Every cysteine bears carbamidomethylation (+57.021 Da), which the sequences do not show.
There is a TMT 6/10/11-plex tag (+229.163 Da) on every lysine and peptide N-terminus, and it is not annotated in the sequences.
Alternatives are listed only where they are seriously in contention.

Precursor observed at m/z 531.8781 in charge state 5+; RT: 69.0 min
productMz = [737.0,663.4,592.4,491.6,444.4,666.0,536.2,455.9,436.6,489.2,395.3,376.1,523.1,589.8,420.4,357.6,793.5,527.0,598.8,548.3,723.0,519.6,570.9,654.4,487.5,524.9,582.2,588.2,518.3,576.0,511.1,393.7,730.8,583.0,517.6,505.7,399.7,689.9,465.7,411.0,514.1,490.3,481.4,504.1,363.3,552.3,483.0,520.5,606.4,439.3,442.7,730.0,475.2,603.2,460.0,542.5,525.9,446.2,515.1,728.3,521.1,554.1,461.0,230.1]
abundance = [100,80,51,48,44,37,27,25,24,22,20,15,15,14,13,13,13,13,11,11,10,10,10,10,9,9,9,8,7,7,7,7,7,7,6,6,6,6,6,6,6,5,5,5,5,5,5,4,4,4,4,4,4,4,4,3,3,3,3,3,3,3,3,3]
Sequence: NHQEEDLTEFLCANHVLK
Chance of being right: 99%
Calculated mass: 2654.3528 Da
Precursor mass error: +0.5 ppm
Intensity explained: 59%
Protein's organism: Mus musculus
Neutral mass: 2654.354 Da
Residues the ladder does not order: N1-H2, Q3-D6, N14-V16
Annotation: y_1 376.1, y_2 489.2, y_5²⁺ 420.4, y_6²⁺ 455.9, y_9²⁺ 666.0, y_9³⁺ 444.4, y_10³⁺ 487.5, b_2 481.4, b_6²⁺ 491.6, b_7²⁺ 548.3, b_8²⁺ 598.8, b_9²⁺ 663.4, b_10²⁺ 737.0, b_11²⁺ 793.5, b_9-H2O²⁺ 654.4, y_8²⁺ or b_3-NH3 592.4, y_2 13C 490.3

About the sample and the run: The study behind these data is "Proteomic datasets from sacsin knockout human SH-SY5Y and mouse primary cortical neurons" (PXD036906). The material is from Mus musculus. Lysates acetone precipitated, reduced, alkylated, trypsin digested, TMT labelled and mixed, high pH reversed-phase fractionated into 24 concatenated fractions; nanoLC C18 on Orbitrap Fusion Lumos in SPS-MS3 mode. Digest: trypsin. Fragmented using CID. The fragment scans are low resolution (about ±0.5 m/z).